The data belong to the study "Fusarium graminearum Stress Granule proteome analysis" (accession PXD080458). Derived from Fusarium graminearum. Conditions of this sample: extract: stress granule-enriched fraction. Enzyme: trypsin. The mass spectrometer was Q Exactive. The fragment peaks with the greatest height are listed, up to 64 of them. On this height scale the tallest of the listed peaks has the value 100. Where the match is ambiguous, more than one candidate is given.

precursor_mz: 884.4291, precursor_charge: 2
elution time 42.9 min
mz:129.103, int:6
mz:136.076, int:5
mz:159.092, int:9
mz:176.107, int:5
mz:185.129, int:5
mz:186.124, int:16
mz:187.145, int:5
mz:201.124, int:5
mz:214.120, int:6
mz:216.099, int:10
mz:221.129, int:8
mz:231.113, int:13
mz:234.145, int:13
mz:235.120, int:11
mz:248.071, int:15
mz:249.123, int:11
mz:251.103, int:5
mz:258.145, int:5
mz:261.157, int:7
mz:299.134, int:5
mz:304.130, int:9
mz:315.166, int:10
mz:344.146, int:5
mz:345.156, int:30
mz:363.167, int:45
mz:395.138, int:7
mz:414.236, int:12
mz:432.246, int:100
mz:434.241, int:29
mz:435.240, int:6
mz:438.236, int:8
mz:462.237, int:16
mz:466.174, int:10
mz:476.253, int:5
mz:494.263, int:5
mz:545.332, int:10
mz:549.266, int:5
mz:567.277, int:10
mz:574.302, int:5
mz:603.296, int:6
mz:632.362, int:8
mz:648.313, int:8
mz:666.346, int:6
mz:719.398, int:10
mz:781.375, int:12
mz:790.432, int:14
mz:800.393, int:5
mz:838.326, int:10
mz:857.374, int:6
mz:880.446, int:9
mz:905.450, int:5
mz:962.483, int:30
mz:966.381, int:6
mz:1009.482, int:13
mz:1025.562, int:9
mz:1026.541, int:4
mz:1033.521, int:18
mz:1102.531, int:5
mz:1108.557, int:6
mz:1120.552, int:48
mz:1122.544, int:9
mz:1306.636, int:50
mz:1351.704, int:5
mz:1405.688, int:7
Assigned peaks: y2+ at 234.145, y4+ at 432.246, y5+ at 545.332, y6+ at 632.362, y7+ at 719.398, y8+ at 790.432, y9+ at 905.450, y10+ at 962.483, y11+ at 1033.521, y12+ at 1120.552, y13+ at 1306.636, y14+ at 1405.688, b2+ at 249.123, b3+ at 363.167, b4+ at 462.237, b5+ at 648.313, y1-H2O+ at 129.103, y4-H2O+ at 414.236, y12-H2O+ at 1102.531, b2-H2O+ at 231.113, b3-H2O+ at 345.156, a2+ at 221.129, a4+ at 434.241, internal NV-CO at 186.124, internal SL at 201.124, internal NV at 214.120, internal TN at 216.099, internal TNV at 315.166, imm. W at 159.092
Shortlist:
* FTNVWSAGDASSLPTSK 0.99
Calculated monoisotopic mass: 1766.8475 Da
Precursor mass error: -2.2 ppm
Share of listed intensity explained: 69%
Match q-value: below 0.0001
Measured neutral mass: 1766.844 Da
Likely interfering peptide: SC[+57.0215]FAIPHTEEEDQVEVDVEYQK [z=3] - b2+ at 248.071, b3+ at 395.138, y3+ at 438.236, b4+ at 466.174, y4+ at 567.277, y5+ at 666.346, y6+ at 781.375, y7+ at 880.446, y8+ at 1009.482, y9+ at 1108.557